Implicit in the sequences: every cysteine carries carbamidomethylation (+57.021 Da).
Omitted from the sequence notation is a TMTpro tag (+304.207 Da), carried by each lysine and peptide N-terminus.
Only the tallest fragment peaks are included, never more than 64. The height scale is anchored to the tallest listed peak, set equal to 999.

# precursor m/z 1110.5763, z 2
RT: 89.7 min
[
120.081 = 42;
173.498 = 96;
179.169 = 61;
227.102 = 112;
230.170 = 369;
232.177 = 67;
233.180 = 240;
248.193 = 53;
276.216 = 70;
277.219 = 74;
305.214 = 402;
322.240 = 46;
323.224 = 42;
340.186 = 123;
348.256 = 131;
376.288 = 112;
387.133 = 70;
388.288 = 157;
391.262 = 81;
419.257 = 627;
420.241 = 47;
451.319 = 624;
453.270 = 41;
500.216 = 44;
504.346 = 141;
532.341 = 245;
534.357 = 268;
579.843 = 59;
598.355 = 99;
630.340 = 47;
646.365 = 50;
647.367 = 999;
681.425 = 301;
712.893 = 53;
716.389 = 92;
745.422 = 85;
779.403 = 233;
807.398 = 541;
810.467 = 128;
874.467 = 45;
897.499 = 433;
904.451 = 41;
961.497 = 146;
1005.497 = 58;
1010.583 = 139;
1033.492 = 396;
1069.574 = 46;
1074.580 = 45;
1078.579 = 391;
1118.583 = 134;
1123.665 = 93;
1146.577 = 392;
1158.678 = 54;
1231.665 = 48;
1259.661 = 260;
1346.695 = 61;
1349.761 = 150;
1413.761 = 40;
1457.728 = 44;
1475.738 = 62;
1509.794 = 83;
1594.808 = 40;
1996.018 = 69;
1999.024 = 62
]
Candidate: NLDCPELISEFM(ox)K
Probability correct: 99%
Also possible: none close
PTMs: oxidation on M12; Formula: C85[13C]14H160N18[15N]4O30S2; Error: -3.7 ppm; Bonds covered: 12 of 12; Protein match: Cbx5 protein (Cbx5, B2RYU7); Position in protein: 56-68; Observed mass: 2219.138 Da
Annotated peaks:
[
120.081 = 42 imm. F;
173.498 = 96 unassigned;
179.169 = 61 unassigned;
227.102 = 112 internal-PE;
230.170 = 369 unassigned;
232.177 = 67 unassigned;
233.180 = 240 unassigned;
248.193 = 53 unassigned;
276.216 = 70 unassigned;
277.219 = 74 unassigned;
305.214 = 402 tag ion;
322.240 = 46 unassigned;
323.224 = 42 unassigned;
340.186 = 123 internal-PEL;
348.256 = 131 unassigned;
376.288 = 112 unassigned;
387.133 = 70 internal-CPE;
388.288 = 157 unassigned;
391.262 = 81 a_1;
419.257 = 627 b_1;
420.241 = 47 unassigned;
451.319 = 624 y_1;
453.270 = 41 internal-PELI;
500.216 = 44 internal-CPEL;
504.346 = 141 a_2;
532.341 = 245 b_2;
534.357 = 268 y_2-CH4SO;
579.843 = 59 unassigned;
598.355 = 99 y_2;
630.340 = 47 b_3-NH3;
646.365 = 50 unassigned;
647.367 = 999 b_3;
681.425 = 301 y_3-CH4SO;
712.893 = 53 unassigned;
716.389 = 92 unassigned;
745.422 = 85 y_3;
779.403 = 233 a_4;
807.398 = 541 b_4;
810.467 = 128 y_4-CH4SO;
874.467 = 45 y_4;
897.499 = 433 y_5-CH4SO;
904.451 = 41 b_5;
961.497 = 146 y_5;
1005.497 = 58 a_6;
1010.583 = 139 y_6-CH4SO;
1033.492 = 396 b_6;
1069.574 = 46 unassigned;
1074.580 = 45 y_6;
1078.579 = 391 p-CH4SO²⁺;
1118.583 = 134 a_7;
1123.665 = 93 y_7-CH4SO;
1146.577 = 392 b_7;
1158.678 = 54 unassigned;
1231.665 = 48 a_8;
1259.661 = 260 b_8;
1346.695 = 61 b_9;
1349.761 = 150 y_9-CH4SO;
1413.761 = 40 y_9;
1457.728 = 44 b_10-H2O;
1475.738 = 62 b_10;
1509.794 = 83 y_10-CH4SO;
1594.808 = 40 unassigned;
1996.018 = 69 unassigned;
1999.024 = 62 unassigned
]

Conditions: Species of origin: Rattus norvegicus. Experimental condition: material: whole brain. The sample was digested using trypsin. Setup: Orbitrap Fusion, HCD.